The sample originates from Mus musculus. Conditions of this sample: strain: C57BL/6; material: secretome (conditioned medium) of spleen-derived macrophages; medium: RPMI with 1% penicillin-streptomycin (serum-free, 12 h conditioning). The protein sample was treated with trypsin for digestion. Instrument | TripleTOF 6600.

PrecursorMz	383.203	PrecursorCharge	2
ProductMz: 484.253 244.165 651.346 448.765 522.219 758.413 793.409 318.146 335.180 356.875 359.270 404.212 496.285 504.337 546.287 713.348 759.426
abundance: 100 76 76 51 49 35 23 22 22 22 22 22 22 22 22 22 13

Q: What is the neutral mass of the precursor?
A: M = (m/z − 1.00728) × 2 = 764.391 Da.

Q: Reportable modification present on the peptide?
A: Yes. Present: oxidation on M3.

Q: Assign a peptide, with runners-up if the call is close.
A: GGM(+15.99)LFPK
How sure: 98%

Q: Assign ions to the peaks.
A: {"244.165": "y2", "504.337": "y4", "651.346": "y5", "522.219": "b5", "318.146": "internal GM(+15.99)L"}

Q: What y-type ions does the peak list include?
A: y2, y4 and y5.

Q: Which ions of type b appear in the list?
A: b5.